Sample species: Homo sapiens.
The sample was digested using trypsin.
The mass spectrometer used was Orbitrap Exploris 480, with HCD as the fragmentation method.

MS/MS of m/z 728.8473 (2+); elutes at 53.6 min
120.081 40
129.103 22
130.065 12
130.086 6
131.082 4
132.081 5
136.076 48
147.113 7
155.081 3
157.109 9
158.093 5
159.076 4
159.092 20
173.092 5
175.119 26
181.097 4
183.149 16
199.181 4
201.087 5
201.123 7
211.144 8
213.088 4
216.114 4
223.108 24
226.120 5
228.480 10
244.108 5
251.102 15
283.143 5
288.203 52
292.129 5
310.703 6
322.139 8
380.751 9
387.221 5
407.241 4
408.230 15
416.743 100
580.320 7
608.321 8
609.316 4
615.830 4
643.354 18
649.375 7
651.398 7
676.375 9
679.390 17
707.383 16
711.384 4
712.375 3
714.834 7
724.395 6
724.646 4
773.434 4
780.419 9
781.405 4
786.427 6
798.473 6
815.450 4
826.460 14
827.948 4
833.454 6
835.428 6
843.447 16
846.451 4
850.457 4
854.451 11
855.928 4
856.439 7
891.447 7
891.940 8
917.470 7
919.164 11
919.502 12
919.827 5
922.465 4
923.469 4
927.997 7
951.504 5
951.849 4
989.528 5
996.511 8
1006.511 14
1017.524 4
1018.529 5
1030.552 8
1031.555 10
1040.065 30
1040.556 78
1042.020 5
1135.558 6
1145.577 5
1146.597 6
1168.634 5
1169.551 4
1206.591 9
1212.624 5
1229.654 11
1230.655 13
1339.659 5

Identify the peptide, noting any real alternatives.
SYAEYGHFVDIR (99%)

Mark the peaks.
y1 175.119
y2 288.203
y6 786.427
y7 843.447
y8 1006.511
y9 1135.558
y10 1206.591
b2 251.102
b3 322.139
y1-H2O 157.109
y1-NH3 158.093
a2 223.108
imm. F 120.081
imm. Y 136.076

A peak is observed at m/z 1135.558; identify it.
m/z 1135.558 is y9: the last 9 residues (EYGHFVDIR), charge 1+.

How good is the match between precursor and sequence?
The calculated value is m/z 728.8464, and the resulting error is +1.2 ppm.

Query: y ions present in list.
y1, y2, y6, y7, y8, y9 and y10.

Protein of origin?
Transcription initiation factor TFIID subunit 2 (TAF2, Q6P1X5), residues 876 to 887.